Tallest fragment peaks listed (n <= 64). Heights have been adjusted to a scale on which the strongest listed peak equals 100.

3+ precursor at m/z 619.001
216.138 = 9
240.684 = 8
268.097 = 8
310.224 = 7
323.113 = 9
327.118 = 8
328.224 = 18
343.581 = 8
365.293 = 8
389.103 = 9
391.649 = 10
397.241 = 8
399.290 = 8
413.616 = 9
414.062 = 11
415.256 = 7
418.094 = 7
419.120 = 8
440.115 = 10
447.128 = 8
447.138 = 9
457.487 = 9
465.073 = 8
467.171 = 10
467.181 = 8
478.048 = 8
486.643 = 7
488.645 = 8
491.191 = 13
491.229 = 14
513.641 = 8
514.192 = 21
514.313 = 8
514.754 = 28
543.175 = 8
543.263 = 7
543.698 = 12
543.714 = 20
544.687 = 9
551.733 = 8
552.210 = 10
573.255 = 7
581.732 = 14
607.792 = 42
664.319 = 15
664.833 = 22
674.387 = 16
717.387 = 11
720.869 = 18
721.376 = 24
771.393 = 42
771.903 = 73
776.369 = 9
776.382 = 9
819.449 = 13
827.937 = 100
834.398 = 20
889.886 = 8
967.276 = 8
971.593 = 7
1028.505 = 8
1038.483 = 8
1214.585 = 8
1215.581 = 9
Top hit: SLLTLLWH[+57.0215]C[+57.0215]SLDALR 0.90
Modified residues: carbamidomethylation on H8 and carbamidomethylation on C9
Molecular formula: C83H135N23O23S
Matched intensity: 40%
Bond coverage: 8 of 14
From protein: DNA-dependent protein kinase catalytic subunit (PRKDC, P78527)
Species: Homo sapiens
Measured neutral mass: 1853.981 Da
Assigned peaks:
328.224,int LLT
397.241,b4-H2O
415.256,b4
514.754,y8(2+)
607.792,y9(2+)
664.319,y10(2+)
674.387,y6
720.869,y11(2+)
721.376,y11(2+) 13C
771.393,y12(2+)
827.937,y13(2+)
834.398,y7
1028.505,y8
1214.585,y9
1215.581,y9 13C

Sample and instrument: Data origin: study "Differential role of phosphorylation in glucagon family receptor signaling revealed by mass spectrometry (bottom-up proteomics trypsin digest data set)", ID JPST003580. The sample was sourced from Homo sapiens. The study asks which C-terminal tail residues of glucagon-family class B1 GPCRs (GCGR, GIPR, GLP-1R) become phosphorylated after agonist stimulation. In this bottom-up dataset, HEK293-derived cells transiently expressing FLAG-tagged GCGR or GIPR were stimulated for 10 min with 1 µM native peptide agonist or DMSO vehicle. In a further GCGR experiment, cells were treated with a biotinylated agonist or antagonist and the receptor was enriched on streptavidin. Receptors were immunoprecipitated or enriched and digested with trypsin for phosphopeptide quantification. The proteins had been digested by trypsin.